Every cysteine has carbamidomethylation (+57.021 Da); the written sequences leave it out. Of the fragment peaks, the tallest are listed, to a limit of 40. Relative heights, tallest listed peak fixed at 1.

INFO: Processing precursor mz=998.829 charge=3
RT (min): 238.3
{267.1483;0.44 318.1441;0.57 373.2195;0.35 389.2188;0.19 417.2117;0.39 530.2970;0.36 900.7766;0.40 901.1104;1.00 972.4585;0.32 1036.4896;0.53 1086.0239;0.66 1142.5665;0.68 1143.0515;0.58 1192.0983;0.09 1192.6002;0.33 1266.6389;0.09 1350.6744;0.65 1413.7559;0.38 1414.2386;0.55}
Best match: FFPGYVLVQMEMNEGTWHLVKDTPR
Certainty: 90%
PTMs: none; Molecular formula: C138H204N34O37S2; Theoretical neutral mass: 2993.4568 Da; Bond coverage: 7 of 24; Source protein: Transcription termination/antitermination protein NusG (nusG, Q88QP6); Species: Pseudomonas putida; Precursor neutral mass: 2993.465 Da; Order not fixed by the main ion series: P3-Y5, M10-D22, T23-R25
Fragment matches: y3 +TPR (373.2195), y16^2+ (972.4585), y17^2+ +Q (1036.4896), y18^2+ +V (1086.0239), y19^2+ +L (1142.5665), y20^2+ +V (1192.0983), y23^2+ +PGY (1350.6744), y23^3+ (900.7766), a2 (267.1483), int PGY (318.1441), int PGYV (417.2117), int PGYVL (530.2970), y23^3+ isotope (901.1104)

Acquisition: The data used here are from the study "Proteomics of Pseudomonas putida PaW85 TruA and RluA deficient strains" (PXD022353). Source species: Pseudomonas putida KT2440. The sample: strain: PaW85 (KT2440 isogenic); material: whole cells; genotype: wild type; medium: M9 glucose + casamino acids; time: mid-log phase. The peptides result from digestion with trypsin. The peptides were measured on LTQ Orbitrap XL.